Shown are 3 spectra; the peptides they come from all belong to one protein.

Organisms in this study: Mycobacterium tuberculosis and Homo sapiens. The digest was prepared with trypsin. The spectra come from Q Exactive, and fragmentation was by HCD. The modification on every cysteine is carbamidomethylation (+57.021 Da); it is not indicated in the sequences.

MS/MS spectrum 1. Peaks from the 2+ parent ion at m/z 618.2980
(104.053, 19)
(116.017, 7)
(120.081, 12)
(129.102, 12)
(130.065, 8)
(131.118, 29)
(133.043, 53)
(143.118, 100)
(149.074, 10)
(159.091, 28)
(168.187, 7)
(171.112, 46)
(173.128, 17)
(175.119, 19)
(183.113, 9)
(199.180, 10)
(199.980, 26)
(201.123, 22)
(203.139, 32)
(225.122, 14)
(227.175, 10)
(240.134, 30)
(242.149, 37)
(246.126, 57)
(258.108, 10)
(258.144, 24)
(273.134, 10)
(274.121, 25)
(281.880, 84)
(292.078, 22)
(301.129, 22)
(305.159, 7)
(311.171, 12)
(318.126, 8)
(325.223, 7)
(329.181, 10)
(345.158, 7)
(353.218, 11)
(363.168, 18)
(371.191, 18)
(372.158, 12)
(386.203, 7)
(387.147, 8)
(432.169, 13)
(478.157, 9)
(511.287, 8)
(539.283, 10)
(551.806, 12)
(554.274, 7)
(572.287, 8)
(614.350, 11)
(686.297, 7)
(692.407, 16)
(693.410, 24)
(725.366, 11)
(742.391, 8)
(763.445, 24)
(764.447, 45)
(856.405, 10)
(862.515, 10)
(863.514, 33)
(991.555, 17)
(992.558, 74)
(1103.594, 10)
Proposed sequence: GISLANWMCLA, very high, 99%
Peak identities:
(104.053, 19) [immonium M]
(116.017, 7) [?]
(120.081, 12) [?]
(129.102, 12) [?]
(130.065, 8) [?]
(131.118, 29) [?]
(133.043, 53) [immonium C(cam)]
(143.118, 100) [a2]
(149.074, 10) [?]
(159.091, 28) [immonium W]
(168.187, 7) [?]
(171.112, 46) [b2]
(173.128, 17) [?]
(175.119, 19) [?]
(183.113, 9) [?]
(199.180, 10) [?]
(199.980, 26) [?]
(201.123, 22) [?]
(203.139, 32) [y2]
(225.122, 14) [?]
(227.175, 10) [?]
(240.134, 30) [b3-H2O]
(242.149, 37) [?]
(246.126, 57) [?]
(258.108, 10) [?]
(258.144, 24) [b3]
(273.134, 10) [?]
(274.121, 25) [?]
(281.880, 84) [?]
(292.078, 22) [?]
(301.129, 22) [?]
(305.159, 7) [?]
(311.171, 12) [?]
(318.126, 8) [?]
(325.223, 7) [?]
(329.181, 10) [?]
(345.158, 7) [y3-H2O]
(353.218, 11) [b4-H2O]
(363.168, 18) [y3]
(371.191, 18) [?]
(372.158, 12) [?]
(386.203, 7) [internal SLAN]
(387.147, 8) [?]
(432.169, 13) [internal NWM]
(478.157, 9) [internal WMC]
(511.287, 8) [?]
(539.283, 10) [b6-NH3]
(551.806, 12) [?]
(554.274, 7) [?]
(572.287, 8) [?]
(614.350, 11) [?]
(686.297, 7) [?]
(692.407, 16) [?]
(693.410, 24) [?]
(725.366, 11) [b7-NH3]
(742.391, 8) [b7]
(763.445, 24) [?]
(764.447, 45) [?]
(856.405, 10) [b8-NH3]
(862.515, 10) [?]
(863.514, 33) [?]
(991.555, 17) [?]
(992.558, 74) [?]
(1103.594, 10) [?]

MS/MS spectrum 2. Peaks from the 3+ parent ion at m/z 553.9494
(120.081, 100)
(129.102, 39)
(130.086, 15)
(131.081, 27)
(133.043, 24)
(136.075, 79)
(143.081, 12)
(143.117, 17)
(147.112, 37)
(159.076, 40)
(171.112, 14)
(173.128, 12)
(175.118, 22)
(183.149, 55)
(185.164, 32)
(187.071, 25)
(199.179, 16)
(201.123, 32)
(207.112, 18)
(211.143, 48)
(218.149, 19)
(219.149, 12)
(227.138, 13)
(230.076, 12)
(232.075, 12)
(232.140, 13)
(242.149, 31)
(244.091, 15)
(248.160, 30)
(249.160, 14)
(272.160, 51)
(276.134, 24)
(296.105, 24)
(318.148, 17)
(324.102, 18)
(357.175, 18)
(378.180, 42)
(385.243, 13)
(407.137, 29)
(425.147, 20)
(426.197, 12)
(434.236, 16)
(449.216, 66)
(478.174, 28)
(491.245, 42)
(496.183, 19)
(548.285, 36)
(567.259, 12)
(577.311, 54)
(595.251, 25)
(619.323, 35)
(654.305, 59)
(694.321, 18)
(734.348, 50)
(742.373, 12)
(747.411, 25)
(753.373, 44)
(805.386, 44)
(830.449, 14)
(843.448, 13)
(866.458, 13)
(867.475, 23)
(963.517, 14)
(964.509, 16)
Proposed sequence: SALLQDNIADAVACAK, very high, 99%
Peak identities:
(120.081, 100) [?]
(129.102, 39) [y1-H2O]
(130.086, 15) [y1-NH3]
(131.081, 27) [a2]
(133.043, 24) [immonium C(cam)]
(136.075, 79) [?]
(143.081, 12) [?]
(143.117, 17) [?]
(147.112, 37) [y1]
(159.076, 40) [b2]
(171.112, 14) [?]
(173.128, 12) [?]
(175.118, 22) [?]
(183.149, 55) [?]
(185.164, 32) [?]
(187.071, 25) [?]
(199.179, 16) [?]
(201.123, 32) [y2-NH3]
(207.112, 18) [?]
(211.143, 48) [?]
(218.149, 19) [y2]
(219.149, 12) [?]
(227.138, 13) [?]
(230.076, 12) [?]
(232.075, 12) [?]
(232.140, 13) [?]
(242.149, 31) [internal AVA]
(244.091, 15) [?]
(248.160, 30) [?]
(249.160, 14) [?]
(272.160, 51) [b3]
(276.134, 24) [?]
(296.105, 24) [?]
(318.148, 17) [?]
(324.102, 18) [?]
(357.175, 18) [internal LQD]
(378.180, 42) [y3]
(385.243, 13) [b4]
(407.137, 29) [?]
(425.147, 20) [?]
(426.197, 12) [?]
(434.236, 16) [?]
(449.216, 66) [y4]
(478.174, 28) [?]
(491.245, 42) [?]
(496.183, 19) [?]
(548.285, 36) [y5]
(567.259, 12) [?]
(577.311, 54) [?]
(595.251, 25) [?]
(619.323, 35) [y6]
(654.305, 59) [?]
(694.321, 18) [?]
(734.348, 50) [y7]
(742.373, 12) [b7]
(747.411, 25) [?]
(753.373, 44) [?]
(805.386, 44) [y8]
(830.449, 14) [?]
(843.448, 13) [?]
(866.458, 13) [?]
(867.475, 23) [?]
(963.517, 14) [?]
(964.509, 16) [?]

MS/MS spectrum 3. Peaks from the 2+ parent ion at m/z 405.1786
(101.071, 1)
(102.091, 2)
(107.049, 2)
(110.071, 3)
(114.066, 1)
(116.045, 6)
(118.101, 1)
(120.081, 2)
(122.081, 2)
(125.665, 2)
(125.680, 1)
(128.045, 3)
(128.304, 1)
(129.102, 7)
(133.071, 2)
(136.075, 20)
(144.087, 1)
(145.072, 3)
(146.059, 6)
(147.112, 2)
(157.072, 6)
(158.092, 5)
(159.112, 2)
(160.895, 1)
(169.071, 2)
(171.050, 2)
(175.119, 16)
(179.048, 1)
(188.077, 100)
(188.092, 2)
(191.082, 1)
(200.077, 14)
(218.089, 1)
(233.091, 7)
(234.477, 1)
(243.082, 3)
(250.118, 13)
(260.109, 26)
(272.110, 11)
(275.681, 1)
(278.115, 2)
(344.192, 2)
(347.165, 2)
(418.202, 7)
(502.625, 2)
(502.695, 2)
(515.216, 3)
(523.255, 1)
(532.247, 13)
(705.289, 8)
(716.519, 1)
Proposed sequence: NYNAGDR, high, 95%
Peak identities:
(101.071, 1) [?]
(102.091, 2) [?]
(107.049, 2) [?]
(110.071, 3) [?]
(114.066, 1) [?]
(116.045, 6) [?]
(118.101, 1) [?]
(120.081, 2) [?]
(122.081, 2) [?]
(125.665, 2) [?]
(125.680, 1) [?]
(128.045, 3) [?]
(128.304, 1) [?]
(129.102, 7) [?]
(133.071, 2) [?]
(136.075, 20) [immonium Y]
(144.087, 1) [?]
(145.072, 3) [?]
(146.059, 6) [?]
(147.112, 2) [?]
(157.072, 6) [?]
(158.092, 5) [y1-NH3]
(159.112, 2) [?]
(160.895, 1) [?]
(169.071, 2) [?]
(171.050, 2) [?]
(175.119, 16) [y1]
(179.048, 1) [?]
(188.077, 100) [?]
(188.092, 2) [?]
(191.082, 1) [?]
(200.077, 14) [?]
(218.089, 1) [?]
(233.091, 7) [?]
(234.477, 1) [?]
(243.082, 3) [?]
(250.118, 13) [a2]
(260.109, 26) [?]
(272.110, 11) [?]
(275.681, 1) [?]
(278.115, 2) [b2]
(344.192, 2) [?]
(347.165, 2) [y3]
(418.202, 7) [y4]
(502.625, 2) [?]
(502.695, 2) [?]
(515.216, 3) [y5-NH3]
(523.255, 1) [?]
(532.247, 13) [y5]
(705.289, 8) [?]
(716.519, 1) [?]

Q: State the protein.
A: Lysozyme C (LYZ, P61626, Homo sapiens).

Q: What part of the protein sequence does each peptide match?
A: GISLANWMCLA (40-50), NYNAGDR (62-68), SALLQDNIADAVACAK (100-115).

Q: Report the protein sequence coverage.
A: 34 of 148 residues (23%).